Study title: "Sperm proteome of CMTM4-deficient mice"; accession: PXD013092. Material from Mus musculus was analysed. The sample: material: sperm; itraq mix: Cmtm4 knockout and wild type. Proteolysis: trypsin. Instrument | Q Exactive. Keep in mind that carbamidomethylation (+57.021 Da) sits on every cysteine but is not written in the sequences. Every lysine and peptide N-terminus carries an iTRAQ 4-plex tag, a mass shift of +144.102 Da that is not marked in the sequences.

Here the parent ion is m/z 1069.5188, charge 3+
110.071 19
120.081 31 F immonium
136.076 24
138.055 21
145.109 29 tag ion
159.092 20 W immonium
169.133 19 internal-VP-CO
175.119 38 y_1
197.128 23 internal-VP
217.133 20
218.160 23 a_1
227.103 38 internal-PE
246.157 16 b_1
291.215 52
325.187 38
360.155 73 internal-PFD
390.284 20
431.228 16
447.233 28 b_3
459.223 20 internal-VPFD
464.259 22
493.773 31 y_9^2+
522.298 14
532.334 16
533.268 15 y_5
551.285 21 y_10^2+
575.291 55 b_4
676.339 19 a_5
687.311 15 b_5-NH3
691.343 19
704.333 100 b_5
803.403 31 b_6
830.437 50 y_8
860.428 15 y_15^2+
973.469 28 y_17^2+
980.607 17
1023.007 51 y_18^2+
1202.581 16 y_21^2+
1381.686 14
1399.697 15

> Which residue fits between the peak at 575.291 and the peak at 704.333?
Measured gap 129.042 versus residue mass 129.043: a match to glutamate (E).

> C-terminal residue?
R, that is, arginine.

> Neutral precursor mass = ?
From (m/z − 1.00728) × 3 we get 3205.535 Da.

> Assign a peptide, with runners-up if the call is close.
TSNQEVPFDVPELWFGDDRPSLSPSSR [very high]

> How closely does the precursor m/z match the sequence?
The calculated value is m/z 1069.5219, and the resulting error is -2.9 ppm.